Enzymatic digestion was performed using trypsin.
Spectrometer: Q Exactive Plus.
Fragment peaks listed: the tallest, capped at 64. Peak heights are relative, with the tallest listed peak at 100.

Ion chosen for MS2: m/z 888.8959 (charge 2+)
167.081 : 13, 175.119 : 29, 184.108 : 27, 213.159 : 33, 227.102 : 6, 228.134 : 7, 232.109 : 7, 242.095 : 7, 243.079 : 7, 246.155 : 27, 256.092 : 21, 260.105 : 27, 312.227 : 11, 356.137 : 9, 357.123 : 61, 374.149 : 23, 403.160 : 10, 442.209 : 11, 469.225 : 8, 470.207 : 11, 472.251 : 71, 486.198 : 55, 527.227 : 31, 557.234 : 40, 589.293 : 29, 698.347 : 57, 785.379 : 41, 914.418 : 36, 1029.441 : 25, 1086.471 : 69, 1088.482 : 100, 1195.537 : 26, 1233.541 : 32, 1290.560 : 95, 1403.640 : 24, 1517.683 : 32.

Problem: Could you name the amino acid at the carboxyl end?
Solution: That is arginine (R).

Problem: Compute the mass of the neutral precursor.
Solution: The calculation (m/z − 1.00728) × 2 returns 1775.777 Da.

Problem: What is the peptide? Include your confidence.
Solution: QMNLGFGDESPEPEAR (99%)

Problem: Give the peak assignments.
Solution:
y1: 175.119
int(PE): 227.102
int(NL): 228.134
a2: 232.109
b2-H2O: 242.095
b2-NH3: 243.079
y2: 246.155
b2: 260.105
b3-H2O: 356.137
b3-NH3: 357.123
b3: 374.149
b4-H2O: 469.225
b4-NH3: 470.207
y4: 472.251
b5-NH3: 527.227
y6: 698.347
y7: 785.379
y8: 914.418
y9: 1029.441
y10: 1086.471
y11: 1233.541
y12: 1290.560
y13: 1403.640
y14: 1517.683

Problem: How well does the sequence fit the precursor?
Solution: The theoretical m/z is 888.8965, which gives an error of -0.7 ppm.

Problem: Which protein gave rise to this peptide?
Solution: Rho GTPase-activating protein 23 (Arhgap23, Q69ZH9), residues 506 to 521.